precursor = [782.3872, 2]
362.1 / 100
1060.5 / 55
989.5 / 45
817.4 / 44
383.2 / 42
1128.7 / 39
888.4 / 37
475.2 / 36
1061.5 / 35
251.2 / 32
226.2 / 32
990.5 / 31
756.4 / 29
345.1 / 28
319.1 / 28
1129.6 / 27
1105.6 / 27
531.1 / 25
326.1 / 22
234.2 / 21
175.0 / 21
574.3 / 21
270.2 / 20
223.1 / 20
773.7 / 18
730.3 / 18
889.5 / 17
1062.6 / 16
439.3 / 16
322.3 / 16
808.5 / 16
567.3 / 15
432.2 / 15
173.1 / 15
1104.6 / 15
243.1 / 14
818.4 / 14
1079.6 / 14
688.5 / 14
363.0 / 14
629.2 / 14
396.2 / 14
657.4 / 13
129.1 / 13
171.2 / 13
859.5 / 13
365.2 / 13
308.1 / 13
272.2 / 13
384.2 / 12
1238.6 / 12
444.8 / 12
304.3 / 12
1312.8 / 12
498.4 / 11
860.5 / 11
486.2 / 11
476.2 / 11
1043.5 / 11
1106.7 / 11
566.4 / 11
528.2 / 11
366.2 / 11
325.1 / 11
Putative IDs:
* TSHLQLQPMYMSK 99%
Modified residues: none | Elemental formula: C68H110N18O20S2 | Error: +0.8 ppm | Matched intensity: 21% | Precursor neutral mass: 1562.760 Da | Order taken from the database: T1-S2, L6-Q7, P8-M9, S12-K13
What each peak is: 888.4 is b8-NH3 | 756.4 is y6 | 326.1 is b3 | 234.2 is y2 | 773.7 is prec-H2O^2 | 889.5 is b8-NH3+i | 439.3 is b4 | 808.5 is b7 | 567.3 is b5 | 688.5 is y11^2 | 129.1 is y1-H2O | 171.2 is b2-H2O | 365.2 is y3 | 308.1 is b3-H2O | 1238.6 is y10 | 1312.8 is b11-H2O | 528.2 is y4

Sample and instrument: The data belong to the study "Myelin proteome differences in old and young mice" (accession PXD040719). Organism: Mus musculus. Recorded for this sample: strain: C57BL/6J; material: sciatic nerve myelin fraction (pooled nerves); extract: myelin isolated by sucrose gradient ultracentrifugation. Proteolytic enzyme: trypsin. Mass spectrometer: Orbitrap Fusion Lumos. Fragmentation method: HCD. Fragment m/z values are accurate only to about 0.5.